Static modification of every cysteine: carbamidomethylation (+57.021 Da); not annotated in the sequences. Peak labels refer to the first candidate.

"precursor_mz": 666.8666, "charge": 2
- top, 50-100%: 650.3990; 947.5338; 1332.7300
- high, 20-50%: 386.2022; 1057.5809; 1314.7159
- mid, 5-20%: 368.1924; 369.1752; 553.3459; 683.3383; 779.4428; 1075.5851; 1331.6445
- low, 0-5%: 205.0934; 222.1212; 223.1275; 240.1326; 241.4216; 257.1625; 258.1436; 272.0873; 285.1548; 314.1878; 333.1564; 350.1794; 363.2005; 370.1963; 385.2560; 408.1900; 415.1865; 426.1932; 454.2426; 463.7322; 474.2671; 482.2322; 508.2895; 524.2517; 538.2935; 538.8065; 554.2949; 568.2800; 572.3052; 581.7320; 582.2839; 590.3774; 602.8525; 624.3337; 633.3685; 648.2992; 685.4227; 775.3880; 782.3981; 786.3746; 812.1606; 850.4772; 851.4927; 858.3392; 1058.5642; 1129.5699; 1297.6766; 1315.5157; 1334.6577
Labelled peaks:
385.26	y3
553.35	y5
650.40	y6
779.44	y7
850.48	y8
947.53	y9
474.27	y9(2+)
1075.59	y10
538.29	y10(2+)
258.14	b2
386.20	b3
554.29	b5
683.34	b6
633.37	y6-NH3
1057.58	y10-H2O
1058.56	y10-NH3
240.13	b2-H2O
368.19	b3-H2O
369.18	b3-NH3
1332.73	p
257.16	internal KQ
363.20	internal PPAP
Peptide call: EKQPAEPPAPLR
Conf.: near certain
Calculated monoisotopic mass: 1331.7197 Da; Share of listed intensity explained: 78%; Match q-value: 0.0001; Protein's organism: Homo sapiens; Precursor neutral mass: 1331.719 Da; Order not shown by the fragments: E1-K2, P8-A9, P10-R12

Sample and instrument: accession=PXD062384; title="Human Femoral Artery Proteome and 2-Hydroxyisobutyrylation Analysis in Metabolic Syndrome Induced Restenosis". The sample was obtained from Homo sapiens. Enzymatic digestion was performed using trypsin. Mass spectrometer used: timsTOF Pro. Fragment m/z values are singly charged equivalents where a charge could be assigned, and as recorded otherwise.